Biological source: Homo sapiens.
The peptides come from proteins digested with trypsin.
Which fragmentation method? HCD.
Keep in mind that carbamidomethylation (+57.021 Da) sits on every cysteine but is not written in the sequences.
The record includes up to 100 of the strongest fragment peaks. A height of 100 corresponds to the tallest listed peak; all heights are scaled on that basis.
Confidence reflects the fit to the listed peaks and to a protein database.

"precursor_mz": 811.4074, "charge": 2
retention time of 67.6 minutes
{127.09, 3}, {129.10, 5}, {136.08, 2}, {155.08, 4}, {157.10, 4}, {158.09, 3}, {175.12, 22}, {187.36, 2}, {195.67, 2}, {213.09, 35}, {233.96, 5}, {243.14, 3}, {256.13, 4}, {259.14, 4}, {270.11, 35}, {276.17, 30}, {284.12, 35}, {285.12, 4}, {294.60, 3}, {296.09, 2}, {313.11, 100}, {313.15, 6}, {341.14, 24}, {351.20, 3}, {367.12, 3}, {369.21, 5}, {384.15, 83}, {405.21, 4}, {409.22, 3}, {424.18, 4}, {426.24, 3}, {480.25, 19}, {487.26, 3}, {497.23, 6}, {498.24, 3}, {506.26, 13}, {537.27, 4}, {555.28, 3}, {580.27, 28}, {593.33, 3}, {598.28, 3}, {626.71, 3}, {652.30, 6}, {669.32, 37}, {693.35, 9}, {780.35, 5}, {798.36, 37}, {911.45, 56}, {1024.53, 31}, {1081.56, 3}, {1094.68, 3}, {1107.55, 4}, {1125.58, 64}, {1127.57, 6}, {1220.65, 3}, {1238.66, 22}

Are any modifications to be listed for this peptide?
Yes - carbamylation on the N-terminus.

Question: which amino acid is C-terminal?
That is arginine (R).

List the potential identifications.
- [+43.0058]-GPDALTLLEYTETR [99%]

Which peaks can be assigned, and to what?
ion	m/z
immonium Y	136.08
y1-NH3	158.09
y1	175.12
internal-PD	213.09
internal-LE	243.14
y2-NH3	259.14
y2	276.17
internal-PDA	284.12
a3	285.12
b3	313.11
b4	384.15
y3	405.21
b5	497.23
y4	506.26
b6-H2O	580.27
b6	598.28
y5	669.32
b7-H2O	693.35
y6-H2O	780.35
y6	798.36
y7	911.45
y8	1024.53
y9	1125.58
y10-H2O	1220.65
y10	1238.66